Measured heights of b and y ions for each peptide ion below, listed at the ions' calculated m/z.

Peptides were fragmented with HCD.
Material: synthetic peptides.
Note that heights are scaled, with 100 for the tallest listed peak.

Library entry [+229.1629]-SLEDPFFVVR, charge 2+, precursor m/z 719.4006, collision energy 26
175.119	7	y1
317.202	3	b1
430.286	2	b2
559.329	4	b3
674.356	98	b4
764.445	100	y6
879.472	3	y7
918.477	3	b6
1065.545	4	b7
1121.599	2	y9
1164.614	3	b8
1263.682	4	b9

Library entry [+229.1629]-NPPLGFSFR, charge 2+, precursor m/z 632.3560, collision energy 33
175.119	49	y1
322.187	3	y2
344.213	100	b1
409.219	2	y3
412.227	3	y7++
441.266	7	b2
460.753	16	y8++
613.309	4	y5
651.403	6	b4
708.424	7	b5
726.393	2	y6
823.446	5	y7
855.493	4	b6
920.499	37	y8
942.525	4	b7
1089.593	4	b8

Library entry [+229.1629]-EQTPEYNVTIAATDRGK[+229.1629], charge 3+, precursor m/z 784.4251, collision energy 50
295.203	8	y3++
359.213	100	b1
433.297	38	y2
487.271	90	b2
588.319	71	b3
685.372	3	b4
814.414	60	b5
876.510	4	y6
947.547	8	y7
977.478	12	b6
1060.631	7	y8
1091.521	11	b7
1161.679	5	y9
1260.747	2	y10
1374.790	2	y11

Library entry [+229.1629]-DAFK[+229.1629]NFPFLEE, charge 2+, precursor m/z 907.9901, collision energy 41
148.060	4	y1
277.103	3	y2
345.197	47	b1
390.187	3	y3
416.234	33	b2
517.805	100	b5++
563.303	26	b3
591.340	88	b6++
634.308	5	y5
639.866	21	b7++
713.400	26	b8++
769.942	4	b9++
834.464	3	b10++
920.561	8	b4
1034.604	18	b5
1181.672	4	b6
1252.677	1	y8

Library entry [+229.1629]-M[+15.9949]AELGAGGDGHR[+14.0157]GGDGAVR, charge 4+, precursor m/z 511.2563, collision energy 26
332.509	2	y10+++
370.851	2	y11+++
377.206	3	b1
389.859	5	y12+++
401.220	2	y8++
402.246	7	y4
408.866	22	y13+++
432.545	20	y14+++
448.243	14	b2
451.552	35	y15+++
469.749	2	y9++
489.247	9	y16+++
490.244	1	b13+++
498.260	15	y10++
547.593	2	b15+++
555.774	7	y11++
577.285	50	b3
584.284	22	y12++
612.795	100	y13++
648.314	30	y14++
676.824	87	y15++
690.369	14	b4
733.366	15	y16++
747.391	28	b5
818.428	4	b6

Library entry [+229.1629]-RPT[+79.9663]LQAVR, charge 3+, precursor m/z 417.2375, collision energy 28
175.119	100	y1
193.639	28	b1++
242.166	10	b2++
274.187	15	y2
332.673	34	b3++
345.224	80	y3
386.271	8	b1
389.215	5	b4++
453.244	76	b5++
473.283	88	y4
488.763	65	b6++
538.297	39	b7++
586.367	88	y5

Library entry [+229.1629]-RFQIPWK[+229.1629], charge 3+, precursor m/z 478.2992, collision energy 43
193.639	20	b1++
267.173	13	b2++
330.208	13	y3++
331.203	56	b3++
376.276	100	y1
386.271	14	b1
387.745	9	b4++
436.271	16	b5++
529.311	2	b6++
533.340	48	b2
562.355	71	y2
659.408	70	y3
661.398	31	b3
772.492	3	y4
774.482	9	b4
871.535	1	b5
1047.619	1	y6
1057.615	1	b6

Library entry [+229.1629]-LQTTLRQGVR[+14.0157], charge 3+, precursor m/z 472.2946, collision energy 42
173.116	2	y3++
189.135	100	y1
288.203	3	y2
315.196	3	y5++
343.254	32	b1
345.224	14	y3
371.738	4	y6++
422.262	3	y7++
471.313	32	b2
471.800	4	b6++
472.785	7	y8++
473.283	35	y4
535.830	4	b7++
536.815	7	y9++
564.340	7	b8++
572.361	15	b3
629.384	27	y5
673.408	11	b4
786.492	4	b5
944.564	3	y8

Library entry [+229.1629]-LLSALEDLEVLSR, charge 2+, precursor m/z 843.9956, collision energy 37
175.119	36	y1
262.151	10	y2
343.254	92	b1
375.235	10	y3
456.338	50	b2
474.303	40	y4
543.370	32	b3
603.346	7	y5
614.407	39	b4
716.430	100	y6
727.492	30	b5
831.457	23	y7
856.534	20	b6
960.500	16	y8
971.561	85	b7
1073.584	19	y9
1084.645	16	b8
1144.621	22	y10
1213.688	41	b9
1231.653	53	y11
1312.756	11	b10
1344.737	56	y12
1425.840	3	b11

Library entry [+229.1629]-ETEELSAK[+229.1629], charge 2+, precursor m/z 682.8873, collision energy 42
359.213	83	b1
376.276	70	y1
447.313	44	y2
460.260	26	b2
534.345	63	y3
589.303	59	b3
647.429	35	y4
718.346	100	b4
776.472	17	y5
831.430	48	b5
905.514	18	y6
918.462	39	b6
989.499	10	b7
1006.562	25	y7

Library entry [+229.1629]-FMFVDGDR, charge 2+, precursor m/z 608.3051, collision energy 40
175.119	88	y1
290.146	2	y2
347.167	100	y3
377.239	36	b1
462.194	5	y4
508.279	42	b2
561.263	4	y5
655.348	36	b3
708.331	6	y6
754.416	8	b4
839.372	9	y7
869.443	18	b5
926.464	2	b6
1041.491	7	b7

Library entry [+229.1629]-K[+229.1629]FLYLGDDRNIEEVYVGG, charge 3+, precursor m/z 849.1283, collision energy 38
133.061	11	y2
232.129	9	y3
294.218	9	b1++
367.752	15	b2++
395.193	2	y4
424.294	29	b3++
505.826	21	b4++
562.368	12	b5++
587.428	12	b1
590.878	2	b6++
648.392	27	b7++
705.905	11	b8++
734.497	6	b2
783.956	4	b9++
840.977	7	b10++
847.581	7	b3
897.519	5	b11++
962.041	25	b12++
1010.644	6	b4
1026.562	100	b13++
1076.096	25	b14++
1123.728	2	b5
1157.628	9	b15++
1250.601	4	y11
1295.776	13	b7
1410.803	4	b8

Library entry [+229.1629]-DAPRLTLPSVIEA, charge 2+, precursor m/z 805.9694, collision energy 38
219.098	6	y2
332.182	3	y3
345.197	35	b1
416.234	16	b2
442.264	10	b6++
498.806	14	b7++
547.332	14	b8++
590.848	100	b9++
615.335	3	y6
640.382	58	b10++
669.388	3	b4
696.924	25	b11++
761.446	16	b12++
883.520	3	b6
996.604	8	b7
1093.657	2	b8
1180.689	23	b9
1195.704	7	y11
1266.742	14	y12
1279.757	12	b10

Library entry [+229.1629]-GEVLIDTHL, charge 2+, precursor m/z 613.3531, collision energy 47
269.161	34	y2
287.192	12	b1
370.208	4	y3
416.234	100	b2
485.235	1	y4
515.303	100	b3
628.387	75	b4
741.471	10	b5
856.498	31	b6